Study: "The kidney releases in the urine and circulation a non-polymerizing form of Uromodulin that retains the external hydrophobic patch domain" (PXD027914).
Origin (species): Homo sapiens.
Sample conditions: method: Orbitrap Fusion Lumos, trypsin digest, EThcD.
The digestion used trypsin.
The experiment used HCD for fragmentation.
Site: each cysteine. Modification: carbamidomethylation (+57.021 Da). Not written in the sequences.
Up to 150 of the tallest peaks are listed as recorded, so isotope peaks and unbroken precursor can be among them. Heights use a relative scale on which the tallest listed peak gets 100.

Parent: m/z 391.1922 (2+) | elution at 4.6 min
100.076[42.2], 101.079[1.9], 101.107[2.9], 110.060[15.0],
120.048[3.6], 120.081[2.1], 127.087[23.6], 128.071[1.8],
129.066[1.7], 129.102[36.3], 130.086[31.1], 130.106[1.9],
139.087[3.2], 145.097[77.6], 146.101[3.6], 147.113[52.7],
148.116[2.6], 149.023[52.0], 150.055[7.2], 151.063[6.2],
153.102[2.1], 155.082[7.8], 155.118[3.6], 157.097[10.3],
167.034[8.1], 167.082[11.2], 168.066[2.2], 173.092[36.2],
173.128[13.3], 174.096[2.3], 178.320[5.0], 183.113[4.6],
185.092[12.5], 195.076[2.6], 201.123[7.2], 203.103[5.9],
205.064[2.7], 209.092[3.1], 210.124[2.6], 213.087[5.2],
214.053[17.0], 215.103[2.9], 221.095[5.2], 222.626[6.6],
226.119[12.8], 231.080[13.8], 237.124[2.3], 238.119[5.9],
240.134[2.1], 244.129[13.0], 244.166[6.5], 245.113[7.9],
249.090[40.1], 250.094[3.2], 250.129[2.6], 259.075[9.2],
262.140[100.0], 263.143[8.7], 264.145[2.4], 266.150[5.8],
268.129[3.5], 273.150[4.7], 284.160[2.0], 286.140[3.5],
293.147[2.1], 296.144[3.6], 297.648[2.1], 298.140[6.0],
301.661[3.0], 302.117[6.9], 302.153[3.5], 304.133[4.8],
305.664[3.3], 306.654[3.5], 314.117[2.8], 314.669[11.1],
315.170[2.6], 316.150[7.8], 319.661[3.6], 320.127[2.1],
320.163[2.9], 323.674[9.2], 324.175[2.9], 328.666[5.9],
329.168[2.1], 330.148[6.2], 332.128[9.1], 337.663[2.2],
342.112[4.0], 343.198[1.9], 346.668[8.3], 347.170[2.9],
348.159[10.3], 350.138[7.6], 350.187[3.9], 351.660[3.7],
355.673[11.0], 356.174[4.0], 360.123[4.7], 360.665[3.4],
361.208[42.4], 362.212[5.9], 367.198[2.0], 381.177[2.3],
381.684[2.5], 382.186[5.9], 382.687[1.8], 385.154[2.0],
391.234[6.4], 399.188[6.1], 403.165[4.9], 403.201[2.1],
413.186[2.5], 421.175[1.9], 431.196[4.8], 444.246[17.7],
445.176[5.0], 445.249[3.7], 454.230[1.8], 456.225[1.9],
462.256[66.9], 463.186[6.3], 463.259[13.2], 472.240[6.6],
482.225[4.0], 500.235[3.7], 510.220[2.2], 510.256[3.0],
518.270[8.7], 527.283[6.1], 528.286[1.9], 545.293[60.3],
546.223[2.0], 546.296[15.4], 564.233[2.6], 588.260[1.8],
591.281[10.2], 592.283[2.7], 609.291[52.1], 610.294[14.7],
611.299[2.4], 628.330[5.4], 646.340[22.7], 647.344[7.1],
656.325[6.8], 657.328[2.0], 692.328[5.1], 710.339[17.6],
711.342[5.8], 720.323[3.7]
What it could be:
1. ATM[Oxidation]TVDK: 99%
Monoisotopic mass: 780.3688 Da
Mass error: +1.4 ppm
Matched intensity: 66%
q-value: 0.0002
Precursor neutral mass: 780.370 Da
Matched peaks:
- y2, 262.140
- a2, 145.097
- y4, 462.256
- y5-64, 545.293
- y1, 147.113
- y5, 609.291
- y3, 361.208
- internal TM[Oxidation], 249.090
- y1-18, 129.102
- b2, 173.092
- y1-17, 130.086
- y6-64, 646.340
- y4-18, 444.246
- y6, 710.339
- y5-64 13C, 546.296
- y5 13C, 610.294
- internal TM[Oxidation]-18, 231.080
- internal TV-28, 173.128
- y4 13C, 463.259
- y2-18, 244.129
- y6(2+), 355.673
- internal M[Oxidation]TV, 348.159
- y5-18, 591.281
- y6-64(2+), 323.674
- internal TM[Oxidation]T-18, 332.128
- y2 13C, 263.143
- y6-18(2+), 346.668
- y2-17, 245.113
- b2-18, 155.082
- internal TVD, 316.150
- internal TM[Oxidation]T, 350.138
- internal TV, 201.123
- y6-64 13C, 647.344
- b3-18, 302.117
- y4-18(2+), 222.626
- internal M[Oxidation]TVD, 463.186
- internal M[Oxidation]TV-18, 330.148
- internal TVD-18, 298.140
- precursor-18(2+), 382.186
- y3 13C, 362.212
- y6 13C, 711.342
- internal TM[Oxidation]-28, 221.095
- y6-18, 692.328
- b4-18, 403.165
- internal TV-18, 183.113
- y6(2+) 13C, 356.174
- y4-18 13C, 445.249
- y5-18(2+), 296.144
- a2 13C, 146.101
- internal TM[Oxidation] 13C, 250.094
- internal VD, 215.103
- y6-64(2+) 13C, 324.175
- imm. K, 101.107
- y6-18(2+) 13C, 347.170
- y5-18 13C, 592.283
- y1 13C, 148.116
- y2 13C2, 264.145
- y5 13C2, 611.299
- b2 13C, 174.096
- b3, 320.127
- b4, 421.175
- y3-18, 343.198
- y1-18 13C, 130.106
- precursor-18(2+) 13C, 382.687